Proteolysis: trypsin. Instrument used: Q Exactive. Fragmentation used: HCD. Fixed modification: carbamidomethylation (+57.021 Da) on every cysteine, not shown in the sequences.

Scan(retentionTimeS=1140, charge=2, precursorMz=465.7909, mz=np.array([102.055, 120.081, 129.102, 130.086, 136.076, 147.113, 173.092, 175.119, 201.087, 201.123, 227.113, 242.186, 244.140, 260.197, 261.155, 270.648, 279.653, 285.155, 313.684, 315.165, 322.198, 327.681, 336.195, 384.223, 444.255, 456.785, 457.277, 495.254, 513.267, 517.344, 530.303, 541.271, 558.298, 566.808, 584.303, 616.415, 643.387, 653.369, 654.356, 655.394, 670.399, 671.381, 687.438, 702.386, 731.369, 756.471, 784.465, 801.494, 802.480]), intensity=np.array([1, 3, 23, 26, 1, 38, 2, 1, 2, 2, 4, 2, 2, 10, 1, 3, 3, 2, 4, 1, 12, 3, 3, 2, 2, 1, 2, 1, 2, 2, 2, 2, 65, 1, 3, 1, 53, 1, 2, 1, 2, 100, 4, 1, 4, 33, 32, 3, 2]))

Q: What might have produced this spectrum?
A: SRLSNLIK
How sure: high

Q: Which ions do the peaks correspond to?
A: 129.10 = y1-H2O | 130.09 = y1-NH3 | 147.11 = y1 | 201.12 = LS internal | 227.11 = b2-NH3 | 242.19 = y2-H2O | 244.14 = b2 | 260.20 = y2 | 270.65 = b5-H2O²⁺ | 279.65 = b5²⁺ | 315.17 = LSN internal | 327.68 = b6-NH3²⁺ | 336.20 = b6²⁺ | 384.22 = b7-NH3²⁺ | 444.26 = b4 | 456.79 = prec-H2O²⁺ | 457.28 = prec-NH3²⁺ | 530.30 = a5 | 541.27 = b5-NH3 | 558.30 = b5 | 643.39 = a6 | 653.37 = b6-H2O | 654.36 = b6-NH3 | 671.38 = b6 | 687.44 = y6 | 756.47 = a7 | 784.47 = b7